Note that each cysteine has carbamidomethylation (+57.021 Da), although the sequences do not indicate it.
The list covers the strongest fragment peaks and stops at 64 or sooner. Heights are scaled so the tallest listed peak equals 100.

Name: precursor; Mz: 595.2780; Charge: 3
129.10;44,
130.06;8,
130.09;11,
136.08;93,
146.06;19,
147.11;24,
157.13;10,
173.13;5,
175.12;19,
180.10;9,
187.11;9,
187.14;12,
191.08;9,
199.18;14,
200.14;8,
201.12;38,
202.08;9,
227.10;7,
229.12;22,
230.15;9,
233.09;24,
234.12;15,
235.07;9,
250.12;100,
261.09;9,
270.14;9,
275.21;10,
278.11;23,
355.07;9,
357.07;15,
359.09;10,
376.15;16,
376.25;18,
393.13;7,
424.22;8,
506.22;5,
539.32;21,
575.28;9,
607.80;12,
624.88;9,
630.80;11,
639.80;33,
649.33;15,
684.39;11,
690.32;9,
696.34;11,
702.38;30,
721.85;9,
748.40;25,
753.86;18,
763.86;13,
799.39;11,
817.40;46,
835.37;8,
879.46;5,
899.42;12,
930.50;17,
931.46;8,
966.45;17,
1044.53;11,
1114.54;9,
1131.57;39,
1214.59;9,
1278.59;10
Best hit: NYDIM(ox)SNIDYYTKK
Assignment confidence: 0.99
Mods: oxidation on M5
Calculated mass: 1782.8135 Da
Precursor mass error: -0.7 ppm
Backbone bonds with an ion: 12 of 13
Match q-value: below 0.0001
Protein: Uncharacterized protein (A0A7M7TCF4)
Residues: 71-84
Observed mass: 1782.812 Da
Residues whose order the peaks leave open: N1-Y2
Fragment matches: 147.11 is y1 | 275.21 is y2 | 376.25 is y3 | 539.32 is y4 | 702.38 is y5 | 817.40 is y6 | 930.50 is y7 | 1044.53 is y8 | 1131.57 is y9 | 1278.59 is y10 | 639.80 is y10^2 | 696.34 is y11^2 | 753.86 is y12^2 | 278.11 is b2 | 393.13 is b3 | 506.22 is b4 | 129.10 is y1-H2O | 130.09 is y1-NH3 | 799.39 is y6-H2O | 1114.54 is y9-NH3 | 1214.59 is y10-CH4SO | 607.80 is y10-CH4SO^2 | 630.80 is y10-H2O^2 | 721.85 is y12-CH4SO^2 | 261.09 is b2-NH3 | 250.12 is a2 | 201.12 is DI-CO internal | 202.08 is SN internal | 229.12 is DI internal | 230.15 is TK internal | 235.07 is M(ox)S internal | 376.15 is DIM(ox) internal | 136.08 is imm. Y

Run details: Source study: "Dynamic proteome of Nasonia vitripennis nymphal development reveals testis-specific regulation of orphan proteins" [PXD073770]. Sample from Nasonia vitripennis. Proteolysis: trypsin. Note that the instrument was Q Exactive HF.